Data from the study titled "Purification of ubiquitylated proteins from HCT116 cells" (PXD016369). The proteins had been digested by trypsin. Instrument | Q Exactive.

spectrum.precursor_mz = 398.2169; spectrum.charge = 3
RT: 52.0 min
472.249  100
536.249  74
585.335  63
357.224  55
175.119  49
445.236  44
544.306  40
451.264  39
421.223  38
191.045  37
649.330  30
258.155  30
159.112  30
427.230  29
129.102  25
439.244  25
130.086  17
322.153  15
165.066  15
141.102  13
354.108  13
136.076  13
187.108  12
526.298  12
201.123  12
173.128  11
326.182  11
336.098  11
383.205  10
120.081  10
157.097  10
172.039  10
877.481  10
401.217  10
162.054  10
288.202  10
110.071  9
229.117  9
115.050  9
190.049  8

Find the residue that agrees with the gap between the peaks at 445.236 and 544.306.
The distance between the peaks is 99.070, which fits the residue mass of valine (V), 99.068.

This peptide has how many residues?
9 amino acid residues.

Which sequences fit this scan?
K[+114.0429]TTVLDVM[+15.9949]R
ID confidence: 0.99

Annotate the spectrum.
175.12 [y1], 258.16 [y2-CH4SO], 322.15 [y2], 326.18 [b2-H2O], 357.22 [y3-CH4SO], 421.22 [y3], 427.23 [b3-H2O], 445.24 [b3], 472.25 [y4-CH4SO], 526.30 [b4-H2O], 536.25 [y4], 544.31 [b4], 585.34 [y5-CH4SO], 649.33 [y5]

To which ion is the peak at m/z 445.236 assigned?
What appears at m/z 445.236 is b3, namely the first 3 residues (KTT), charge 1+.

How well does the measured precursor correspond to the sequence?
Referenced to the computed m/z of 398.2167, the error is +0.6 ppm.

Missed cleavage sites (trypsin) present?
Missed cleavages: none.

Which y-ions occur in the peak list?
y1, y2, y3, y4 and y5.